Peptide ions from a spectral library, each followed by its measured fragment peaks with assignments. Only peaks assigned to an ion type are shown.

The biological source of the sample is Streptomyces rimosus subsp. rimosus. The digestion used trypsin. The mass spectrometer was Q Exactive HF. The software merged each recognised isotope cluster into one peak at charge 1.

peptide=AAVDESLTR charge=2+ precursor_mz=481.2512
72.082 63 Imm-V
86.097 100 Imm-L/I
102.056 11 Imm-E
115.087 24 a2
143.082 24 b2
175.120 26 y1
476.282 12 y4
720.352 51 y6
819.418 21 y7
P(correct): 95%

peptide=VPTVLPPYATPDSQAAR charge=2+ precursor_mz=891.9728
169.134 4 a2
175.120 6 y1
197.129 6 b2
199.108 4 internal PT
201.124 4 internal TV
280.167 8 b3-H2O
298.177 13 b3
369.251 4 a4
379.235 4 b4-H2O
397.247 9 b4
411.263 10 internal PTVL
482.336 7 a5
510.330 5 b5
532.286 7 y5
744.364 3 y7
1176.570 12 y11
1255.613 5 y12-H2O
1273.621 100 y12
1386.710 3 y13
P(correct): 99%

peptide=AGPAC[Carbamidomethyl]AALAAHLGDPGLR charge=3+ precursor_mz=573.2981
127.087 5 internal GP-CO
141.103 10 internal PA-CO
155.082 7 internal GP
169.098 7 internal PA
175.120 12 y1
226.119 12 b3
303.113 9 internal AC[Carbamidomethyl]A
308.172 6 internal HLG
329.129 6 internal PAC[Carbamidomethyl]
423.200 5 internal HLGD
442.278 100 y4
614.328 13 y6
727.414 13 y7
864.471 16 y8
935.509 11 y9
1006.547 11 y10
1119.626 6 y11
1261.706 6 y13
1421.738 9 y14
1492.770 7 y15
1589.824 7 y16
P(correct): 99%